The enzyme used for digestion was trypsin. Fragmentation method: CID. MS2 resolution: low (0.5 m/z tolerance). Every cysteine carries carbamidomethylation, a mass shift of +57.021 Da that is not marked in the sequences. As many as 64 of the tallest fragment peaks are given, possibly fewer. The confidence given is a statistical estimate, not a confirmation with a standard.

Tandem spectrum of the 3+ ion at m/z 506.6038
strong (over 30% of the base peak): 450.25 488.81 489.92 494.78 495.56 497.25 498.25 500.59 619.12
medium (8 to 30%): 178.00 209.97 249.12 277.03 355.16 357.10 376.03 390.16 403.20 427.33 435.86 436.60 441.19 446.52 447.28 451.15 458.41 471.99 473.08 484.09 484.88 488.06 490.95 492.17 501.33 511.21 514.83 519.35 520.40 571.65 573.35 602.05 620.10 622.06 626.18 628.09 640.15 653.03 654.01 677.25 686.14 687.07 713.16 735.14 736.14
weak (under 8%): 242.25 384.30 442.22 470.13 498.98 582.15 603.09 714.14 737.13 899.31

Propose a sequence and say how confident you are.
KLLGVDSWENTQK
Assignment confidence: 99%

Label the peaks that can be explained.
  242.25 b2+
  355.16 b3+
  376.03 y3+
  384.30 a4+
  403.20 y6++
  450.25 b8++
  489.92 y4+
  490.95 y4+ iso1
  500.59 precursor-H2O+++
  511.21 b5+
  514.83 b9++
  582.15 y10++
  619.12 y5+
  620.10 y5+ iso1
  899.31 b8+

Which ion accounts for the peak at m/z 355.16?
Identity of m/z 355.16: b3+ - the first 3 residues (KLL), charge 1+.

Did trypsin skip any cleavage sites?
1 found, after K1.

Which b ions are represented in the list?
b2, b3, b5, b8 and b9.

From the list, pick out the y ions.
y3, y4, y5, y6 and y10.